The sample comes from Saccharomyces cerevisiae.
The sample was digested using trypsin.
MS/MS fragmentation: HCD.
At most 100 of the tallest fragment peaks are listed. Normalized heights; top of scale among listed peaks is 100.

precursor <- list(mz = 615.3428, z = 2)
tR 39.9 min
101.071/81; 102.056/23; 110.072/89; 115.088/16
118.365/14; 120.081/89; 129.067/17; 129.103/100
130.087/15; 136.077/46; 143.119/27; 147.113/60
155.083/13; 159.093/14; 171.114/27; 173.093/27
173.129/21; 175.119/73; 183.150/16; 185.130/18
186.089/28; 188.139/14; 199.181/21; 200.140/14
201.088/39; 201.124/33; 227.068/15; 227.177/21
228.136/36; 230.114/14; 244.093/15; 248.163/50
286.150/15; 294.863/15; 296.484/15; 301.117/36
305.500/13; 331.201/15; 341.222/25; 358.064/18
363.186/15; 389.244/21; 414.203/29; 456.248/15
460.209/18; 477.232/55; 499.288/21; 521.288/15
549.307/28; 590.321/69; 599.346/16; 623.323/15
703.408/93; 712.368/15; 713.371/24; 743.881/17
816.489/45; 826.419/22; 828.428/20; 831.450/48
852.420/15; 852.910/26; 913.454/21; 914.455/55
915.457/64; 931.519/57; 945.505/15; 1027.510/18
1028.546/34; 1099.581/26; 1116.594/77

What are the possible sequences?
IGQDILLNDTK
Posterior probability: 0.99
Lower-ranked matches: none in contention

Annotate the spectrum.
Q immonium = 101.071, y1-H2O = 129.103, y1-NH3 = 130.087, a2 = 143.119, y1 = 147.113, b2 = 171.114, y2 = 248.163, internal GQD = 301.117, internal LLN = 341.222, y3 = 363.186, b4 = 414.203, internal LLND = 456.248, y4-NH3 = 460.209, y4 = 477.232, y9-H2O 2+ = 521.288, y5 = 590.321, y6 = 703.408, y7 = 816.489, y8 = 931.519, y10-NH3 = 1099.581, y10 = 1116.594

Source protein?
Heat shock protein 78, mitochondrial (HSP78, P33416), residues 656 to 666.

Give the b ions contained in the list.
b2 and b4.

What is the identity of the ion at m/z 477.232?
m/z 477.232 = y4; the last 4 residues (NDTK), charge 1+.